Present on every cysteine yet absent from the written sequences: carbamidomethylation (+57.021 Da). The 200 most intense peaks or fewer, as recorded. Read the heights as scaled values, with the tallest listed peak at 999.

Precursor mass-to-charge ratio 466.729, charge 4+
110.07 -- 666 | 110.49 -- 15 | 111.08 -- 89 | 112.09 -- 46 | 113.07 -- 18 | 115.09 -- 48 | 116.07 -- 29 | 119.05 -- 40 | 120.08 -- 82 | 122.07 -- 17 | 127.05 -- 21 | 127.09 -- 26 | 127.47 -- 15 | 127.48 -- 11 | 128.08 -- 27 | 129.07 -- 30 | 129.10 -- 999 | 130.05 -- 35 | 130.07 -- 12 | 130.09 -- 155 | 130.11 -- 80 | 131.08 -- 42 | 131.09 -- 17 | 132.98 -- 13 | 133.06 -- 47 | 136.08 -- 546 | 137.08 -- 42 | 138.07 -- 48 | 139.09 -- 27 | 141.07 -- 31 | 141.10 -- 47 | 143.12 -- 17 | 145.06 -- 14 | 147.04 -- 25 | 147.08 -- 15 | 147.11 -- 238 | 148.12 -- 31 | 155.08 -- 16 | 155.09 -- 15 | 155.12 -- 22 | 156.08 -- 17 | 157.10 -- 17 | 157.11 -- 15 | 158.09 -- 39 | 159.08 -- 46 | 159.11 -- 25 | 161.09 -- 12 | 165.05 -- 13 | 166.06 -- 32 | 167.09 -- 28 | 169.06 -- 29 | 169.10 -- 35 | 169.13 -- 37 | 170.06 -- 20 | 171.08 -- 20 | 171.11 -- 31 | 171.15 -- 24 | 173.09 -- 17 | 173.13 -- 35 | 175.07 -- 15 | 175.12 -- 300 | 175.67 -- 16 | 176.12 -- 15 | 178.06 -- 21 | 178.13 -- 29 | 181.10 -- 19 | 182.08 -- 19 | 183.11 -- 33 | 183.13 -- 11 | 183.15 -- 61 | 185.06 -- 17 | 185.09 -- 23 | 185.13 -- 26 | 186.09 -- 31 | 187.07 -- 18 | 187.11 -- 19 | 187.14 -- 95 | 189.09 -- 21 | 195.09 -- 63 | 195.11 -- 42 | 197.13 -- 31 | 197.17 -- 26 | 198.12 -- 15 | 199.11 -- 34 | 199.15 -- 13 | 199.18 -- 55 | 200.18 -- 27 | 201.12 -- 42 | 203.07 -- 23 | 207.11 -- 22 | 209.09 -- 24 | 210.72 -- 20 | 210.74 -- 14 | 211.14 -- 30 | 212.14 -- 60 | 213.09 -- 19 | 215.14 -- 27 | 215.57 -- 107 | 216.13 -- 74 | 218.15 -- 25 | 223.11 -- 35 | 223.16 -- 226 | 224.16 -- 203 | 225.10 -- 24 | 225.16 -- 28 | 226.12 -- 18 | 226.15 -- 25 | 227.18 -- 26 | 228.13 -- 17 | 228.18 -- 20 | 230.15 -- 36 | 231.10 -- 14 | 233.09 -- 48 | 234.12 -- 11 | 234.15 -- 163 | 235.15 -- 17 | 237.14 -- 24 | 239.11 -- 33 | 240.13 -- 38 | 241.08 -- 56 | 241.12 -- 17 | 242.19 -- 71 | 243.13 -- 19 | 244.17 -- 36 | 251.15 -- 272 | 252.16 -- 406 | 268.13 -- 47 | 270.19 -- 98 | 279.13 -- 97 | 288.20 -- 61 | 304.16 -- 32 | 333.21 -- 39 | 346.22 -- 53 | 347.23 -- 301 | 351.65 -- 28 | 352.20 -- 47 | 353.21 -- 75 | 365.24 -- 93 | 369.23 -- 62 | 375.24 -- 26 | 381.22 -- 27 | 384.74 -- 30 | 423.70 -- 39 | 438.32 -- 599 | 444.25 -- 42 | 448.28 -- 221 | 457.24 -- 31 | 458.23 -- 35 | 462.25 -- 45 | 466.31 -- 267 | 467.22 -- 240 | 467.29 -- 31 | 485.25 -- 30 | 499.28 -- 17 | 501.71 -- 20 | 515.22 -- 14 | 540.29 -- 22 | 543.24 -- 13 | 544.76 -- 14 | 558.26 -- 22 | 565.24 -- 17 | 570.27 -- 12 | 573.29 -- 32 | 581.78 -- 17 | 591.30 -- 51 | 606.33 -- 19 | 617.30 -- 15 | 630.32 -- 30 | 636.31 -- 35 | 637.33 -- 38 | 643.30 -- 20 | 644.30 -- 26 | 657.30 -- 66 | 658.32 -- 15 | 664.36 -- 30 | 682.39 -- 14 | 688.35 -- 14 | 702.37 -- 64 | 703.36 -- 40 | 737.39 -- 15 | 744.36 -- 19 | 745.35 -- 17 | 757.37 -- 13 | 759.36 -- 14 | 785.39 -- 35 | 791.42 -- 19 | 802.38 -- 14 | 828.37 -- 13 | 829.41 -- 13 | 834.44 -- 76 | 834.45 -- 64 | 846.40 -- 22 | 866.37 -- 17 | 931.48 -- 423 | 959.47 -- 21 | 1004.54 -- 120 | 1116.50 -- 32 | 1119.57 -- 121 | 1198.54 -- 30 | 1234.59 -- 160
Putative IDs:
- SKEDRETLEGQEEVSK (high)
Bond coverage: 11 of 15
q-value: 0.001
Source protein: Calmegin (Clgn, P52194)
Residues: 561-576
Taxon: Mus musculus
Residues whose order the peaks leave open: S1-K2, D4-E6, G10-Q11
Interpreted peaks: 112.09 immonium R-NH3, 129.10 y1-H2O, 130.09 y1-NH3, 131.09 y1-NH3 13C, 147.11 y1, 148.12 y1 13C, 173.09 b3++, 198.12 b2-H2O, 199.11 b2-NH3, 216.13 b2, 234.15 y2, 235.15 y2 13C, 333.21 y3, 423.70 b7++, 444.25 y4-H2O, 462.25 y4, 544.76 b9++, 591.30 y5, 745.35 b6, 759.36 y7-NH3, 846.40 b7, 931.48 a8, 959.47 b8, 1119.57 y10

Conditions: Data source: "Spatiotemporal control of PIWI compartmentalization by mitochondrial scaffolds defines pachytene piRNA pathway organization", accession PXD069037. This one is from Mus musculus. Experimental condition: material: testis; genotype: wild type; time: adult; extract: immunoprecipitate. The digestion used trypsin. Measurements were performed with Q Exactive as the instrument. Fragment peaks have been charge-reduced to 1+ wherever their charge could be determined.